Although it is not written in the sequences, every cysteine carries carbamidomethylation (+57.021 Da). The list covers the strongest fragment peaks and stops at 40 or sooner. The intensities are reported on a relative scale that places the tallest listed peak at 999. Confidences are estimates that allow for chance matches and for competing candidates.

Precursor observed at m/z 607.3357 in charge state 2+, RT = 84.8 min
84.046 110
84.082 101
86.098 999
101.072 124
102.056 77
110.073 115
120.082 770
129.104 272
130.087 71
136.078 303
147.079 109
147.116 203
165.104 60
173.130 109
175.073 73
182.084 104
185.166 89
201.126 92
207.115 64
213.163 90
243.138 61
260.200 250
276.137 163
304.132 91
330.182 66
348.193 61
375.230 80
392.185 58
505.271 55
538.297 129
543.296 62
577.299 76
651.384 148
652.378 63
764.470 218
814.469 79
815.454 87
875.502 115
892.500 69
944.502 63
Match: SSFQLLYDLK, 99%
Mods: none | Elemental formula: C57H88N12O17 | Calculated mass: 1212.6390 Da | Intensity explained: 74% | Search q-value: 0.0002 | Protein match: C-1-tetrahydrofolate synthase, cytoplasmic (MTHFD1, P11586) | Residues: 810-819 | Taxon: Homo sapiens | Neutral mass: 1212.657 Da | Cleavage: one end was not made by the enzyme | Residues the ladder does not order: F3-Q4
Marked peaks: 147.116 = y1, 260.200 = y2, 375.230 = y3, 538.297 = y4, 651.384 = y5, 764.470 = y6, 175.073 = b2, 129.104 = y1-H2O, 130.087 = y1-NH3, 875.502 = y7-NH3, 304.132 = b3-H2O, 147.079 = a2, 276.137 = int(FQ), 505.271 = int(LLYD), 84.046 = imm. Q-NH3, 84.082 = imm. K-NH3, 86.098 = imm. L/I, 101.072 = imm. Q, 120.082 = imm. F, 136.078 = imm. Y

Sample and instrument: The biological source of the sample is Homo sapiens. The sample: strain: HK-2; material: cells; treatment: sodium oxalate. Proteolysis was carried out with trypsin. MS instrument: Q Exactive | fragmentation: HCD.